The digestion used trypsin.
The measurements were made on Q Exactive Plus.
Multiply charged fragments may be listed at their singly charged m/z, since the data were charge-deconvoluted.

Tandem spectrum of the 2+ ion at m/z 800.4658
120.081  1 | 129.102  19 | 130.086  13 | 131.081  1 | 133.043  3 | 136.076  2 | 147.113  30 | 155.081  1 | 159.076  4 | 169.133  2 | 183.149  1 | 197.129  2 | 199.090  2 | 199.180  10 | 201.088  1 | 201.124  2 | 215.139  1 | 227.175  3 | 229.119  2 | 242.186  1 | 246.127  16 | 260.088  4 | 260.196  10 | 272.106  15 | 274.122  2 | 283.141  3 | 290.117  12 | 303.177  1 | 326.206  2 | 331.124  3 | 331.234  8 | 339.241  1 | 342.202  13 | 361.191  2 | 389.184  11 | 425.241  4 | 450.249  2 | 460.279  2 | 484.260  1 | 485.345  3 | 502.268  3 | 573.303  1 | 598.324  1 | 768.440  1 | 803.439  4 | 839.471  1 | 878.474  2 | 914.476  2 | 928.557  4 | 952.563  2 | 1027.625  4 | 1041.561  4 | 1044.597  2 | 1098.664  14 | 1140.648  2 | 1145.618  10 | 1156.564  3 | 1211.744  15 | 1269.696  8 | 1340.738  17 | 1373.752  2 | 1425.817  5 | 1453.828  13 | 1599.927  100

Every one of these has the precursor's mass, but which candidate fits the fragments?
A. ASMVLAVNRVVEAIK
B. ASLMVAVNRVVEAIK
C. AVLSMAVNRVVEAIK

A, namely ASMVLAVNRVVEAIK.

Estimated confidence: 0.99
Interpreted peaks:
- 129.102: y1-18
- 130.086: y1-17
- 131.081: a2
- 147.113: y1
- 159.076: b2
- 201.088: internal EA
- 201.124: internal VE-28
- 229.119: internal VE
- 242.186: y2-18
- 260.196: y2
- 272.106: b3-18
- 290.117: b3
- 331.234: y3
- 361.191: a4
- 389.184: b4
- 460.279: y4
- 484.260: b5-18
- 502.268: b5
- 573.303: b6
- 928.557: y8
- 1027.625: y9
- 1098.664: y10
- 1140.648: b11
- 1211.744: y11
- 1269.696: b12
- 1340.738: b13
- 1425.817: a14
- 1453.828: b14
- 1599.927: precursor